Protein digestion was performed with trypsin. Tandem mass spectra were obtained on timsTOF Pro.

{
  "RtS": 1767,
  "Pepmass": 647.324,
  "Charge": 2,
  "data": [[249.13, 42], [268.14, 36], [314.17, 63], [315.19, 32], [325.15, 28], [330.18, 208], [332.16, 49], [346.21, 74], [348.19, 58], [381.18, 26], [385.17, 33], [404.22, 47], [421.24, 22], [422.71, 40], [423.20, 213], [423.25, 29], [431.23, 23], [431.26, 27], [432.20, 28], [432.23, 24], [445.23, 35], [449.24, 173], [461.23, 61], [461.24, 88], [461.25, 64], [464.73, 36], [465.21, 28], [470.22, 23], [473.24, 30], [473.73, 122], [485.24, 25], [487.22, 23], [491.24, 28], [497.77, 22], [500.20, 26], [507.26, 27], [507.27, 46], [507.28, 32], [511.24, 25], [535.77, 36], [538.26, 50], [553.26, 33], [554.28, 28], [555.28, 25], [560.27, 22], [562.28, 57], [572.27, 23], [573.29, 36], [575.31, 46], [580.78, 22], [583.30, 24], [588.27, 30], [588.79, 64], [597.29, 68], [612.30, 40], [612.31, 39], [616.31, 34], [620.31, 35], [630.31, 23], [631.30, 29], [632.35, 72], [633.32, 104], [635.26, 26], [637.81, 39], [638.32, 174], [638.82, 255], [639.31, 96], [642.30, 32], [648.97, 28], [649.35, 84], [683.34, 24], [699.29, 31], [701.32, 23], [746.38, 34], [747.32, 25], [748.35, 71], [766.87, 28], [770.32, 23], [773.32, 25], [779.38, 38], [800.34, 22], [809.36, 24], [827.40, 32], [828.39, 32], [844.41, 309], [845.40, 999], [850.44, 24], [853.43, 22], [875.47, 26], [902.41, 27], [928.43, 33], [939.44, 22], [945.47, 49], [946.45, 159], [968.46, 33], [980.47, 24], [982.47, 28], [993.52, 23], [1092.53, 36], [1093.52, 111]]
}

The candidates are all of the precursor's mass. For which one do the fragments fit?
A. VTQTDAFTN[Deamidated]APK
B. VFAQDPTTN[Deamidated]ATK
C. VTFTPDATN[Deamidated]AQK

VTFTPDATN[Deamidated]AQK, candidate C. Per candidate, the matched b and y ions number 1 for A, 0 for B and 12 for C.

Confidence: 0.95
Annotated peaks: y3+ = 346.21, y4+ = 461.23, y5+ = 562.28, y6+ = 633.32, y7+ = 748.35, y8+ = 845.40, y8++ = 423.20, y9+ = 946.45, y9++ = 473.73, y10+ = 1093.52, b3+ = 348.19, b4+ = 449.24, y8-H2O+ = 827.40, y9-H2O+ = 928.43, y9-H2O++ = 464.73, y9-NH3++ = 465.21, y10-H2O++ = 538.26, y11-H2O++ = 588.79, b3-H2O+ = 330.18, b4-H2O+ = 431.23, a4+ = 421.24, precursor-H2O++ = 638.32, internal TPDA = 385.17, precursor-H2O++ 13C = 638.82